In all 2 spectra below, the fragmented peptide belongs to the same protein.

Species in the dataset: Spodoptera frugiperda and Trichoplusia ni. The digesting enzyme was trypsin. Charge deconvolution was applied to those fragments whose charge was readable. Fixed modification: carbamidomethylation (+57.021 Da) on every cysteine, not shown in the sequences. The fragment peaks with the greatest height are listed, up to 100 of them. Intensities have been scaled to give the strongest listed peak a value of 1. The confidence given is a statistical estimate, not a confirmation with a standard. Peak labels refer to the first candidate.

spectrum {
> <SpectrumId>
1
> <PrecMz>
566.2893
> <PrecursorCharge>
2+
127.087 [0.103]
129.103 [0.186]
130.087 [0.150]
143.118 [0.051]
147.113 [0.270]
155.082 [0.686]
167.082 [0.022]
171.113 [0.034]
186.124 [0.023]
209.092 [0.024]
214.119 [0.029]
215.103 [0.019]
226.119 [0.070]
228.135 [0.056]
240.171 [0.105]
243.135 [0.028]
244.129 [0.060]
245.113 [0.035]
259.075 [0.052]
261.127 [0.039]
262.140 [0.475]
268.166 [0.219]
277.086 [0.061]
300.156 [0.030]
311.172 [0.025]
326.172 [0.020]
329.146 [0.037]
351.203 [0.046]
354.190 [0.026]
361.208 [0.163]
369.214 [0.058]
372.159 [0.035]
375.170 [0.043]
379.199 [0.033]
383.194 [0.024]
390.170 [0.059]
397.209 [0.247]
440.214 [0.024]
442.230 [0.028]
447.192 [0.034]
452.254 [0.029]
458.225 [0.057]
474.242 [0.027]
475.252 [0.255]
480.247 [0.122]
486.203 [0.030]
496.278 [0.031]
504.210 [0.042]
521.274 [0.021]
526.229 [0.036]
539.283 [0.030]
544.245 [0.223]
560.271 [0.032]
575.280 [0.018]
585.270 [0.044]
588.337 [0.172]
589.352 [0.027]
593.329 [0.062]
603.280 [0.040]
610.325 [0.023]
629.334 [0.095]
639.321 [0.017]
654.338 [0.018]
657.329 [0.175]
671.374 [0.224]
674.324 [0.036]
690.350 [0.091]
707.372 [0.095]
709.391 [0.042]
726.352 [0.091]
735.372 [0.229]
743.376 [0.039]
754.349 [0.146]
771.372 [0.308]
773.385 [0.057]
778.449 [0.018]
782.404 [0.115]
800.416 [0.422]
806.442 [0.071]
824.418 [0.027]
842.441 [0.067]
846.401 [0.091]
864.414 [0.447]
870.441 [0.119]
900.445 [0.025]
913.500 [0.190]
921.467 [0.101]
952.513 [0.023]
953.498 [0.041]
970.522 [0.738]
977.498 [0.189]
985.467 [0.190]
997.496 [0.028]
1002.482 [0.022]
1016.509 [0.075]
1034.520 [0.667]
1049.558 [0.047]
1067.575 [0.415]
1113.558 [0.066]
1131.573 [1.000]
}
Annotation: 127.087 a2 | 129.103 y1-H2O | 130.087 y1-NH3 | 143.118 GI-CO internal | 147.113 y1 | 155.082 b2 | 171.113 GI internal | 186.124 NV-CO internal | 214.119 NV internal | 215.103 VD internal | 228.135 LN internal | 240.171 a3 | 243.135 IE internal | 244.129 y2-H2O | 245.113 y2-NH3 | 259.075 EM[Oxidation]-H2O internal | 261.127 M[Oxidation]L internal | 262.140 y2 | 268.166 b3 | 277.086 EM[Oxidation] internal | 300.156 GIE internal | 329.146 NVD internal | 361.208 y3 | 369.214 a4 | 372.159 IEM[Oxidation]-H2O internal | 375.170 M[Oxidation]LN internal | 379.199 b4-H2O | 390.170 IEM[Oxidation] internal | 397.209 b4 | 442.230 LNVD internal | 447.192 GIEM[Oxidation] internal | 458.225 y4-NH3 | 474.242 M[Oxidation]LNV internal | 475.252 y4 | 480.247 y8-H2O(2+) | 504.210 EM[Oxidation]LN internal | 526.229 b5-H2O | 544.245 b5 | 588.337 y5 | 593.329 b6-CH4SO | 629.334 a6 | 639.321 b6-H2O | 657.329 b6 | 671.374 y6-CH4SO | 707.372 b7-CH4SO | 735.372 y6 | 743.376 a7 | 754.349 b7-NH3 | 771.372 b7 | 800.416 y7-CH4SO | 806.442 b8-CH4SO | 842.441 a8 | 846.401 y7-H2O | 864.414 y7 | 870.441 b8 | 913.500 y8-CH4SO | 921.467 b9-CH4SO | 970.522 y9-CH4SO | 977.498 y8 | 985.467 b9 | 1016.509 y9-H2O | 1034.520 y9 | 1131.573 precursor
Candidate sequences: {"PGIEM[Oxidation]LNVDK": "99%"}

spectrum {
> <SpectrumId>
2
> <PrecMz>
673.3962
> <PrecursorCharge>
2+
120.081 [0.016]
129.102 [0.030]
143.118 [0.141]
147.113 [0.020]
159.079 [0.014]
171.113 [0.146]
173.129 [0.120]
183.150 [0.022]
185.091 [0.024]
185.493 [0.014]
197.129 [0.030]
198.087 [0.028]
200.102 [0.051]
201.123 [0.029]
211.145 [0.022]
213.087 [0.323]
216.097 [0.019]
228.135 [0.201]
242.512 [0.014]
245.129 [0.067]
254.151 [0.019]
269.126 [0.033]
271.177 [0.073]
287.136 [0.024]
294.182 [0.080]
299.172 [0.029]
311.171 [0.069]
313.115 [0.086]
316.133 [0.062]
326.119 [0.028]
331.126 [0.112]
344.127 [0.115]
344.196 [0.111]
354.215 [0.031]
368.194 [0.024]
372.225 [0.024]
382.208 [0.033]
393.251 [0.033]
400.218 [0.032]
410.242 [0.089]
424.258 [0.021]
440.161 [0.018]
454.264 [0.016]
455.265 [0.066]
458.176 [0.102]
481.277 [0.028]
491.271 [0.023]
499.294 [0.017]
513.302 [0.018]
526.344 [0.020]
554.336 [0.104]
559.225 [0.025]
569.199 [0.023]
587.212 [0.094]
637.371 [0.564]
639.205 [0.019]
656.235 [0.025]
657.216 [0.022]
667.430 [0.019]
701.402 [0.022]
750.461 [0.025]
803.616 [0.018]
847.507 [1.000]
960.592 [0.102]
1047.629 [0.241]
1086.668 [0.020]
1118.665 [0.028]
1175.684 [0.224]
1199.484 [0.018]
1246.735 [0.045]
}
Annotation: 120.081 imm(F) | 129.102 y1-H2O | 143.118 a2 | 147.113 y1 | 171.113 b2 | 173.129 SL-CO internal | 183.150 LP-CO internal | 198.087 GAS-H2O internal | 200.102 AGA internal | 201.123 SL internal | 211.145 LP internal | 216.097 GAS internal | 228.135 b3 | 245.129 PF internal | 271.177 a4 | 287.136 AGAS internal | 294.182 y2 | 299.172 b4 | 344.196 PFV internal | 368.194 b5-H2O | 393.251 y3 | 424.258 y7(2+) | 455.265 PLPF internal | 481.277 b6-H2O | 499.294 b6 | 554.336 PLPFV internal | 637.371 y5 | 701.402 PLPFVF internal | 750.461 y6 | 847.507 y7 | 960.592 y8 | 1047.629 y9 | 1118.665 y10 | 1175.684 y11
Candidate sequences: {"VAGASLPLPFVFK": "99%"}

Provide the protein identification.
60S ribosomal protein L4 (LOC113508986, A0A7E5X5U8, Trichoplusia ni).

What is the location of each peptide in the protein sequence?
VAGASLPLPFVFK (20-32), PGIEMLNVDK (228-237).

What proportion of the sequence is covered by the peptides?
That is 23 of 435 residues, so 5%.